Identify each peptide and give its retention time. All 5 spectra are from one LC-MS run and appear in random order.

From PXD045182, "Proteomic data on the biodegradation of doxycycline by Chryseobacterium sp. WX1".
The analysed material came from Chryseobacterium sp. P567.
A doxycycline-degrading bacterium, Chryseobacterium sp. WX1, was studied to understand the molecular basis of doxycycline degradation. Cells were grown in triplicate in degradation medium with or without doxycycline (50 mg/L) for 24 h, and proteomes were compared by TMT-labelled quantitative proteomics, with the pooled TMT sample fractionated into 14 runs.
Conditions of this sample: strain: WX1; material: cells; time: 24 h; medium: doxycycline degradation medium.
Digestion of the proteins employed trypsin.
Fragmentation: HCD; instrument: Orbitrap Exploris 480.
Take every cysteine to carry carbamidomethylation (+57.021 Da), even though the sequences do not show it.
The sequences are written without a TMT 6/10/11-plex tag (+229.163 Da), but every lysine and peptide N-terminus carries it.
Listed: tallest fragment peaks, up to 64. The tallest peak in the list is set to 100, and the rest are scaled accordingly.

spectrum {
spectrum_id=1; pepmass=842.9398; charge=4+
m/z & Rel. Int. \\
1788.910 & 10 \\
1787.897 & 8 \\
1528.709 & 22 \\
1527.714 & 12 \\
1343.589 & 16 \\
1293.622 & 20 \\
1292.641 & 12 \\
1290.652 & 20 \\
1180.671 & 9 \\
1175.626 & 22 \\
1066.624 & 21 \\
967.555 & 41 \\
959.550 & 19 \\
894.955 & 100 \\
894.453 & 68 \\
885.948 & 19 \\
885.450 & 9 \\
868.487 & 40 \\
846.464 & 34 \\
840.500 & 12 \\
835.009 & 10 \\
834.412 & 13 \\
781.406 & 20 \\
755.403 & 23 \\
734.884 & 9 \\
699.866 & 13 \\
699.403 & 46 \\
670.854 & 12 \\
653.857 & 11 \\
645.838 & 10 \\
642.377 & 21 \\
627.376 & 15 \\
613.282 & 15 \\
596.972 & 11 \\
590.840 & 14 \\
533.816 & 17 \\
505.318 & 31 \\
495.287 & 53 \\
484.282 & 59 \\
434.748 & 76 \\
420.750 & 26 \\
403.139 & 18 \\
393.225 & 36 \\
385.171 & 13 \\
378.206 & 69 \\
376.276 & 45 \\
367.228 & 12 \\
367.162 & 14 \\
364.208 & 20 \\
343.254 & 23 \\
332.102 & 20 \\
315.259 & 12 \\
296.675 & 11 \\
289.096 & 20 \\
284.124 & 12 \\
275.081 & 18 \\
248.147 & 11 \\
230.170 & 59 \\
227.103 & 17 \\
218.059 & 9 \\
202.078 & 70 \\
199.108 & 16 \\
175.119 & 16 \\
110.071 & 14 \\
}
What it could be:
1. HQPYIVVNCGAIPEGTIDSELFGHEK - near certain
Assigned peaks:
376.28	y1 +K
505.32	y2 +E
642.38	y3 +H
699.40	y4 +G
846.46	y5 +F
959.55	y6 +L
1175.63	y8 +SE
1290.65	y9 +D
781.41	y12^2 +GTI
1787.90	y14 +PE
894.45	y14^2
367.23	b1 +H
495.29	b2 +Q
248.15	b2^2
296.68	b3^2 +P
755.40	b4 +Y
378.21	b4^2
868.49	b5 +I
434.75	b5^2
967.56	b6 +V
484.28	b6^2
1066.62	b7 +V
533.82	b7^2
1180.67	b8 +N
590.84	b8^2
670.85	b9^2 +C
734.88	b11^2 +GA
885.45	y14-H2O^2
885.95	y14-NH3^2
199.11	internal-PE-CO
218.06	internal-CG
227.10	internal-PE
275.08	internal-NC
284.12	internal-PEG
289.10	internal-CGA
332.10	internal-NCG
385.17	internal-PEGT
403.14	internal-NCGA
613.28	internal-PEGTID
110.07	Imm-H
230.17	tag ion
894.96	y14^2 13C
1788.91	y14 13C
Elution time: 36.7 minutes

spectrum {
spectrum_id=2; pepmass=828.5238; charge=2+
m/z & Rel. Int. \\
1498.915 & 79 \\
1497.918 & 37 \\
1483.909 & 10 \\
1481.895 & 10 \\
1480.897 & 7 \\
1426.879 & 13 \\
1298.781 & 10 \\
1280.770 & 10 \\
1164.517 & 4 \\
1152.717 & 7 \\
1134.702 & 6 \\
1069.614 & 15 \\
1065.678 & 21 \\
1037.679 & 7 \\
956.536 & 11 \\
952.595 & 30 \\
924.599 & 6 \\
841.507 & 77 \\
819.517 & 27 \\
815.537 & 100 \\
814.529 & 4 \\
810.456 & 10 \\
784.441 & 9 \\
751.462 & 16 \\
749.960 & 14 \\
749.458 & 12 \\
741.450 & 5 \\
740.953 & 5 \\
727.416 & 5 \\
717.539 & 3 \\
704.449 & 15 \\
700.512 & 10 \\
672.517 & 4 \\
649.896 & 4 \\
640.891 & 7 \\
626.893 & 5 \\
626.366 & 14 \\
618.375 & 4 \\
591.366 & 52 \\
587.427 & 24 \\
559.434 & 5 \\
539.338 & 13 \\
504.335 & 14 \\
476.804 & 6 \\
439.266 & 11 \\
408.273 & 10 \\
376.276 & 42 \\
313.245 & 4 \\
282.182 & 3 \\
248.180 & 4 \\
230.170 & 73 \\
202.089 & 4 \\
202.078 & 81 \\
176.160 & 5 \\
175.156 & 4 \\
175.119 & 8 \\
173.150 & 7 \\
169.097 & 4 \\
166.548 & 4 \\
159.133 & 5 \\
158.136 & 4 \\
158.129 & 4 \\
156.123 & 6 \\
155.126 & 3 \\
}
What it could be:
1. KLDHISQK - near certain
Assigned peaks:
376.28	y1 +K
504.34	y2 +Q
591.37	y3 +S
704.45	y4 +I
841.51	y5 +H
956.54	y6 +D
1069.61	y7 +L
587.43	b1 +K
700.51	b2 +L
815.54	b3 +D
952.60	b4 +H
476.80	b4^2
1065.68	b5 +I
1152.72	b6 +S
1280.77	b7 +Q
640.89	b7^2
1134.70	b6-H2O
559.43	a1
672.52	a2
924.60	a4
1037.68	a5
819.52	parent-H2O^2
230.17	tag ion
Elution time: 19.0 minutes

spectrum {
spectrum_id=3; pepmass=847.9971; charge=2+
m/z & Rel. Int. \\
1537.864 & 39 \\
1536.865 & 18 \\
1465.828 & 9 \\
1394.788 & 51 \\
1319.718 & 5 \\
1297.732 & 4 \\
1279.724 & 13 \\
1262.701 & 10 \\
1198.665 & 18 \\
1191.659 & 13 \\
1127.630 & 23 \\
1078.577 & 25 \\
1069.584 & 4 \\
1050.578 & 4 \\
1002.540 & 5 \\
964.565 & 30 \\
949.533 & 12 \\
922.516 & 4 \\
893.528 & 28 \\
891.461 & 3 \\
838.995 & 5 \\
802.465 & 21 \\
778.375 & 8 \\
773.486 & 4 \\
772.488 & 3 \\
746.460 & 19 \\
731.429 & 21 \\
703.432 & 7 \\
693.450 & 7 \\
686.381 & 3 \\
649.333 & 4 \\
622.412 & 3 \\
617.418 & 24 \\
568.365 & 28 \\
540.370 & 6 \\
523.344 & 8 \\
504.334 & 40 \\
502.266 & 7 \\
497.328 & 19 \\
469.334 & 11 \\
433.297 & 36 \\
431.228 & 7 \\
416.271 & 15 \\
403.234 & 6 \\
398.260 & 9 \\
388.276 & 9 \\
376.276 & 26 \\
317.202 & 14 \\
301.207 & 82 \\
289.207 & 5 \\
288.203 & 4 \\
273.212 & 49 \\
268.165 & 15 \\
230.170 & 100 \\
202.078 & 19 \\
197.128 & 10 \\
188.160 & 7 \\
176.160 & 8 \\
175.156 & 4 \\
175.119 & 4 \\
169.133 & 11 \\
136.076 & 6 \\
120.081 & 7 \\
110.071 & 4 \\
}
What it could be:
1. APVAYAFEIAGK - near certain
Assigned peaks:
376.28	y1 +K
433.30	y2 +G
504.33	y3 +A
617.42	y4 +I
746.46	y5 +E
893.53	y6 +F
964.57	y7 +A
1127.63	y8 +Y
1198.67	y9 +A
1297.73	y10 +V
1394.79	y11 +P
301.21	b1 +A
398.26	b2 +P
497.33	b3 +V
568.37	b4 +A
731.43	b5 +Y
802.47	b6 +A
949.53	b7 +F
1078.58	b8 +E
1191.66	b9 +I
1262.70	b10 +A
1319.72	b11 +G
416.27	y2-NH3
1279.72	y10-H2O
273.21	a1
469.33	a3
540.37	a4
703.43	a5
1050.58	a8
839.00	parent-H2O^2
169.13	internal-PV-CO
197.13	internal-PV
268.17	internal-PVA
431.23	internal-PVAY
502.27	internal-PVAYA
649.33	internal-PVAYAF
120.08	Imm-F
136.08	Imm-Y
230.17	tag ion
Elution time: 40.9 minutes

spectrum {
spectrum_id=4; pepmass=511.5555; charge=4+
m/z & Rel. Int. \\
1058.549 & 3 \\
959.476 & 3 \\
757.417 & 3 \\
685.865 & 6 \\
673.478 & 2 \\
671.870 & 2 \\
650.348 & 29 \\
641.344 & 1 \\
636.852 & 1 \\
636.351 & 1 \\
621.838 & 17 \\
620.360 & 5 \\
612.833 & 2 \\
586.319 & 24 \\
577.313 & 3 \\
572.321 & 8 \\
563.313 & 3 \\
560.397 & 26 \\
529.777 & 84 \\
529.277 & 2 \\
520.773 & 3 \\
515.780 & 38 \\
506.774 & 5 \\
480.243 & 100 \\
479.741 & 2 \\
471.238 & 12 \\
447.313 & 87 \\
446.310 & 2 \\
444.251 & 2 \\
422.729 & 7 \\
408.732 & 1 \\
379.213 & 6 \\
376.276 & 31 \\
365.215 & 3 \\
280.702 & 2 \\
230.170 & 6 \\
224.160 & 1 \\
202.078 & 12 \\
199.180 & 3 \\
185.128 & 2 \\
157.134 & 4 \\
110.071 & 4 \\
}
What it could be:
1. YLGGHSDVIAGALIAK - near certain
Assigned peaks:
376.28	y1 +K
447.31	y2 +A
224.16	y2^2
560.40	y3 +I
280.70	y3^2
673.48	y4 +L
620.36	b4
757.42	b5 +H
379.21	b5^2
422.73	b6^2 +S
959.48	b7 +D
480.24	b7^2
1058.55	b8 +V
529.78	b8^2
586.32	b9^2 +I
621.84	b10^2 +A
650.35	b11^2 +G
685.87	b12^2 +A
471.24	b7-H2O^2
520.77	b8-H2O^2
577.31	b9-H2O^2
612.83	b10-H2O^2
641.34	b11-H2O^2
157.13	internal-IA-CO
185.13	internal-IA
110.07	Imm-H
230.17	tag ion
Elution time: 35.4 minutes

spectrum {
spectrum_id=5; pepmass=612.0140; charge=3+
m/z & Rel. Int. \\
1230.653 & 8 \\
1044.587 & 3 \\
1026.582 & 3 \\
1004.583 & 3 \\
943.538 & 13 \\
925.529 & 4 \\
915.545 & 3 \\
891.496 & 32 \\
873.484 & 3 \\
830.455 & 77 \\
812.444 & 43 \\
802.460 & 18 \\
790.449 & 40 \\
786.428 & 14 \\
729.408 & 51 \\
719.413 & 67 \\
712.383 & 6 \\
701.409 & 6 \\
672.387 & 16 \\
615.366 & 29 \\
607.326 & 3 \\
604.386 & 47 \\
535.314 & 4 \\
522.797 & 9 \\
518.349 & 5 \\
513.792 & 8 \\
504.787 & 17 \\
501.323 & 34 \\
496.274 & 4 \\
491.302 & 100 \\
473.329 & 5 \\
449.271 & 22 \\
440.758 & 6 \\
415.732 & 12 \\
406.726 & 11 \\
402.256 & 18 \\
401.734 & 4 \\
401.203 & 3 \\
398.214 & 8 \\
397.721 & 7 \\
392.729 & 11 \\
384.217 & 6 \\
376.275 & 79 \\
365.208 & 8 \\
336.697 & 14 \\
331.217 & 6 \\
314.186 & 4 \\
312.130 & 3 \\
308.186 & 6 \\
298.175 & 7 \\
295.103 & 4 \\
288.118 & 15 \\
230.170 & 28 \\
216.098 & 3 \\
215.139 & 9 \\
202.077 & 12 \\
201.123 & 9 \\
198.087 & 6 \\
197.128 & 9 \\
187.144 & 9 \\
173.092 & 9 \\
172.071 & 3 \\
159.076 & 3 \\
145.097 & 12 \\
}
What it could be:
1. TAVNGGTLTADIDK - near certain
Assigned peaks:
376.28	y1 +K
491.30	y2 +D
604.39	y3 +I
719.41	y4 +D
790.45	y5 +A
891.50	y6 +T
1004.58	y7 +L
331.22	b1 +T
402.26	b2 +A
501.32	b3 +V
615.37	b4 +N
672.39	b5 +G
729.41	b6 +G
830.46	b7 +T
943.54	b8 +L
1044.59	b9 +T
1230.65	b11 +AD
701.41	y4-H2O
873.48	y6-H2O
712.38	b6-NH3
812.44	b7-H2O
925.53	b8-H2O
1026.58	b9-H2O
473.33	a3
802.46	a7
915.55	a8
145.10	internal-TA-CO
159.08	internal-GT
172.07	internal-NG
173.09	internal-TA
187.14	internal-TL-CO
197.13	internal-TL-H2O
198.09	internal-GGT-H2O
215.14	internal-TL
216.10	internal-GGT
288.12	internal-TAD
401.20	internal-LTAD
230.17	tag ion
Elution time: 29.8 minutes